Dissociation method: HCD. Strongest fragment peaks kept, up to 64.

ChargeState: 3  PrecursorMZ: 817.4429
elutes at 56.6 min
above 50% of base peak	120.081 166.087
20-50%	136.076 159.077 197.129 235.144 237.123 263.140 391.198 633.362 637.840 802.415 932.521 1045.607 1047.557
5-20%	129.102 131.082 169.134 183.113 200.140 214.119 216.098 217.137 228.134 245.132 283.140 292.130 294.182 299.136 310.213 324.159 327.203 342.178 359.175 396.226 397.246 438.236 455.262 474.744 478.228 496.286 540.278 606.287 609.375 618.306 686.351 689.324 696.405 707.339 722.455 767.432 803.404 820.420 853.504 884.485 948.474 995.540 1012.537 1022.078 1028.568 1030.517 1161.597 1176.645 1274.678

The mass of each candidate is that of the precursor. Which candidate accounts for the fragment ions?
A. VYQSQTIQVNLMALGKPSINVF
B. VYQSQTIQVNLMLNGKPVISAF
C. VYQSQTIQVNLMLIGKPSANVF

VYQSQTIQVNLMLNGKPVISAF, option B. The matched b and y ions number 13 for A, 17 for B and 14 for C.

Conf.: secure, 99%
Labelled peaks: y1 (166.087) | imm F (120.081) | a2 (235.144) | y2 (237.123) | imm Y (136.076) | y9 (932.521) | y6 (633.362) | b2 (263.140) | int SA (159.077) | int PV (197.129) | b7-H2O (802.415) | b9 (1047.557) | b3 (391.198) | y10 (1045.607) | y11 (1176.645) | b7 (820.420) | int YQ (292.130) | int PV-CO (169.134) | int SA-CO (131.082) | b8 (948.474) | int VN (214.119) | int PVI (310.213) | b5 (606.287) | b11 (1274.678) | b7-NH3 (803.404) | b6-H2O (689.324) | y3 (324.159) | int IQVN (455.262) | b10 (1161.597) | b6 (707.339) | int QS (216.098) | b4 (478.228) | int PVIS (397.246) | int QV (228.134) | int QV-CO (200.140) | b9-NH3 (1030.517) | int QVN (342.178) | int VNL (327.203) | b2-H2O (245.132) | int NLM (359.175) | y10-NH3 (1028.568)